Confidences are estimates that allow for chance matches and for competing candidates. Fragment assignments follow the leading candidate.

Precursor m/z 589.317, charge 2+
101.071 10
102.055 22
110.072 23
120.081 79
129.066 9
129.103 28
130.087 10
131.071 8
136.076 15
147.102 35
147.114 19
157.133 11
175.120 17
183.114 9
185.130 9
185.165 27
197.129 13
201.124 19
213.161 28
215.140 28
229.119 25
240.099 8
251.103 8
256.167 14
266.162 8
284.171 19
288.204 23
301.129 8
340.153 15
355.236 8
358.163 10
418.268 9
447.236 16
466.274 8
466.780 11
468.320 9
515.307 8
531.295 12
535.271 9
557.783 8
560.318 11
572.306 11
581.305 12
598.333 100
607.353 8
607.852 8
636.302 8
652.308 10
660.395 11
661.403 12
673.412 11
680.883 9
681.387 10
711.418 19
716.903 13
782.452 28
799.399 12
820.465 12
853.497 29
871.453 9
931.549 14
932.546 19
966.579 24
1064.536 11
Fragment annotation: y1 +K 147.114 | y2 +H 284.171 | y3 +Y 447.236 | y4 +I 560.318 | y5 +L 673.412 | y6 +F 820.465 | y8 +DE 1064.536 | b2 +LD 229.119 | b3 +E 358.163 | y1-H2O 129.103 | y1-NH3 130.087 | y2-H2O 266.162 | b3-H2O 340.153 | a2 201.124 | imm(E) 102.055 | imm(H) 110.072 | imm(F) 120.081 | imm(Y) 136.076
Interpretation: LDEFLIYHK (very high)
Chemical formula: C57H84N12O15 | Matched intensity: 33% | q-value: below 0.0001 | Source protein: Small ribosomal subunit protein mS27 (MRP13, P12686) | Position in protein: 48-56 | Taxon: Saccharomyces cerevisiae | Measured neutral mass: 1176.619 Da | Order not fixed by the main ion series: none
Apparently also in the isolation window: LVLAAIPPTQR, 2+, precursor 589.87. Ions: y1 175.120 | b2 213.161 | b5 468.320 | y5 598.333 | y6 711.418 | y7 782.452 | y8 853.497 | y9 966.579

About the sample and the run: Source species: Saccharomyces cerevisiae. Sample details: material: mitochondria; genotype: wild type; method: Orbitrap Exploris 480, DDA positive mode. Cleavage enzyme: trypsin. Frag. method: HCD.